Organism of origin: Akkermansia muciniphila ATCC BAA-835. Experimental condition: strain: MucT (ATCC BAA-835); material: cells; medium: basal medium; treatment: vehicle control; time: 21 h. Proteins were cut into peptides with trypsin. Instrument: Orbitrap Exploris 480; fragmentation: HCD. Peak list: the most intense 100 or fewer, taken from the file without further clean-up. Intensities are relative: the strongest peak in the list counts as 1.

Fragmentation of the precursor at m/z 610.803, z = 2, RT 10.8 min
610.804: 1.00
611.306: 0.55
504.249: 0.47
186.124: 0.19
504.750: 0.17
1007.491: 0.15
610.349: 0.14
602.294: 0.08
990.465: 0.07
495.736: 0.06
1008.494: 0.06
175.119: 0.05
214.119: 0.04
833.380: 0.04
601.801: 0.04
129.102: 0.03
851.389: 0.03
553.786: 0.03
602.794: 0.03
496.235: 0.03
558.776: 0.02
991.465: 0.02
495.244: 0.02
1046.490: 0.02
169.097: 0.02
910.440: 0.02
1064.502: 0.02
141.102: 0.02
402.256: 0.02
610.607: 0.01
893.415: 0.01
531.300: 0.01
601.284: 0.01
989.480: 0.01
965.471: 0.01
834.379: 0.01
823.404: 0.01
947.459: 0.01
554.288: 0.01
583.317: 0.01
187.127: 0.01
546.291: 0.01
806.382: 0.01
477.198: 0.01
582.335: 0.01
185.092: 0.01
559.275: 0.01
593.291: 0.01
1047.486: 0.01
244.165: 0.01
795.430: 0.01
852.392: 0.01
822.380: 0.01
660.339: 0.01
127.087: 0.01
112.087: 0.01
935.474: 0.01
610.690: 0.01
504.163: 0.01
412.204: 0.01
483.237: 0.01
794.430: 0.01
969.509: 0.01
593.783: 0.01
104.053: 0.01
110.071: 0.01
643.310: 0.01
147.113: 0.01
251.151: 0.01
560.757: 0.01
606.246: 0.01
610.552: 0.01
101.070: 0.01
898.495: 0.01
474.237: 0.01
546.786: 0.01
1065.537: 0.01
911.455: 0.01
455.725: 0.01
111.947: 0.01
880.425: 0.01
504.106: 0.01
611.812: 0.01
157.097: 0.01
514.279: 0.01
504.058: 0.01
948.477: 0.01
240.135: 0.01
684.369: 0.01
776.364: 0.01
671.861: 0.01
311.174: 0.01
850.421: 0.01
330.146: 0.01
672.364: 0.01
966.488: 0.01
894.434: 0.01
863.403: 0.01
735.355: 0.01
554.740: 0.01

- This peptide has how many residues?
  The peptide has 10 residues.

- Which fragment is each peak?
  175.119 y1 +R, 402.256 y3 +AR, 531.300 y4 +E, 660.339 y5 +E, 823.404 y6 +Y, 412.204 y6^2, 910.440 y7 +S, 455.725 y7^2, 1007.491 y8 +P, 504.249 y8^2, 553.786 y9^2 +V, 214.119 b2 +NV, 311.174 b3 +P, 1046.490 b9, 514.279 y4-NH3, 643.310 y5-NH3, 806.382 y6-NH3, 893.415 y7-NH3, 989.480 y8-H2O, 990.465 y8-NH3, 495.244 y8-H2O^2, 495.736 y8-NH3^2, 186.124 a2, 601.801 prec-H2O^2, 602.294 prec-NH3^2, 610.804 prec^2, 157.097 internal PS-CO, 185.092 internal PS, 477.198 internal PSYE, 112.087 immonium R-NH3, 187.127 a2 M+1, 496.235 y8-NH3^2 M+1, 504.750 y8^2 M+1, 554.288 y9^2 M+1, 602.794 prec-NH3^2 M+1, 611.306 prec^2 M+1, 611.812 prec^2 M+2, 991.465 y8-NH3 M+1, 1008.494 y8 M+1, 1047.486 b9 M+1

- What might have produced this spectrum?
  NVPSYEEARR
Estimated probability: 99%